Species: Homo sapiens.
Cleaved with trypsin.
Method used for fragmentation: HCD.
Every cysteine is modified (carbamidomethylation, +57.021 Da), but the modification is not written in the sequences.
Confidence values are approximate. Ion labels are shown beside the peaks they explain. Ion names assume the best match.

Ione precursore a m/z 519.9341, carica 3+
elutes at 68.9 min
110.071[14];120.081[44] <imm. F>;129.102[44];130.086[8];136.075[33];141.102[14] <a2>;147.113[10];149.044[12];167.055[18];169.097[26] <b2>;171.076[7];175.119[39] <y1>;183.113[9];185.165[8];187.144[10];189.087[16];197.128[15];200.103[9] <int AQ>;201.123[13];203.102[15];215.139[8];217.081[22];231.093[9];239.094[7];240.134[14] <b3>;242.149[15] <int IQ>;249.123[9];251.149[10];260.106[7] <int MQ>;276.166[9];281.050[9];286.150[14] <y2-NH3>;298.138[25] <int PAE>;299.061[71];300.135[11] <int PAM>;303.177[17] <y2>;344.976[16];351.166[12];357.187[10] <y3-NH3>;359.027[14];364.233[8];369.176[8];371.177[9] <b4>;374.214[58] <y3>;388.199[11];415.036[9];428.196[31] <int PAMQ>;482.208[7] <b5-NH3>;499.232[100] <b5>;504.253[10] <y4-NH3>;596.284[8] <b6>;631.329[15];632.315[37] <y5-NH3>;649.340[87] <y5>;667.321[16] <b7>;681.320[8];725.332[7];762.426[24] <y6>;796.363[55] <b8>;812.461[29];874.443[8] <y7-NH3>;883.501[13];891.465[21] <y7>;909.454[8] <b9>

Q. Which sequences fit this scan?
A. APAMQPAEIQFAQR
Certainty: high, 98%

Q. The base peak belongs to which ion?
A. m/z 499.232 = b5; the first 5 residues (APAMQ), charge 1+.

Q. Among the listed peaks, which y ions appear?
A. y1, y2, y3, y5, y6 and y7.

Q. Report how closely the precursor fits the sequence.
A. By calculation the m/z is 519.9329, which means an error of +2.3 ppm.

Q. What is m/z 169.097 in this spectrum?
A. The annotation at m/z 169.097 is b2, which stands for the first 2 residues (AP), charge 1+.